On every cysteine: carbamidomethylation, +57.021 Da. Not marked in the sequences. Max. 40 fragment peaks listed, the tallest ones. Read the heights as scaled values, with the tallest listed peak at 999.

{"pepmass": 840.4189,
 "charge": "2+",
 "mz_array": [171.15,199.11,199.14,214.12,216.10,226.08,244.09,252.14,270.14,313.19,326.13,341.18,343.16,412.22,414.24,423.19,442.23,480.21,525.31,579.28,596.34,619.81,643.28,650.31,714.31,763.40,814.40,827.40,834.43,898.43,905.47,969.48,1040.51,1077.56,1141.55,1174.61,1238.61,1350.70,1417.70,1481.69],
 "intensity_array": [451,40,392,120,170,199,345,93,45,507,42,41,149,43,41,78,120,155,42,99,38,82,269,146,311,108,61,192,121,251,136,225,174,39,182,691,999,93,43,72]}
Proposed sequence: VVNEPTAAALAYGM[Oxidation]EK
Assignment confidence: 0.99
Error: -0.2 ppm
Explained intensity: 96%
Backbone bonds with an ion: 12 of 15
Protein match: Iron-sulfur cluster biogenesis chaperone, mitochondrial (BJF96_g2420, A0A2J8CSB9)
Residues whose order the peaks leave open: M14-K16
Marked peaks:
a2	171.15
PT internal	199.11
b2	199.14
VN internal	214.12
NE-CO internal	216.10
NE-H2O internal	226.08
NE internal	244.09
PTA-H2O internal	252.14
PTA internal	270.14
b3	313.19
VNE internal	343.16
PTAAA internal	412.22
a4	414.24
y3	423.19
b4	442.23
y4	480.21
PTAAAL internal	525.31
y5-CH4SO	579.28
y12++	619.81
y5	643.28
y6-CH4SO	650.31
y6	714.31
y7-CH4SO	763.40
y7	827.40
y8-CH4SO	834.43
y8	898.43
y9-CH4SO	905.47
y9	969.48
y10	1040.51
y11-CH4SO	1077.56
y11	1141.55
y12-CH4SO	1174.61
y12	1238.61
y14-CH4SO	1417.70
y14	1481.69

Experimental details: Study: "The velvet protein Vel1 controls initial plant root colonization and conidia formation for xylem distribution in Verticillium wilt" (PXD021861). The sample was sourced from Verticillium dahliae JR2. Recorded for this sample: strain: JR2; material: mycelium; medium: potato dextrose medium; time: 72 h growth; extract: GFP-Trap affinity pull-down. Proteins were cut into peptides with trypsin. Instrument | Q Exactive HF. Fragment peaks have been charge-reduced to 1+ wherever their charge could be determined.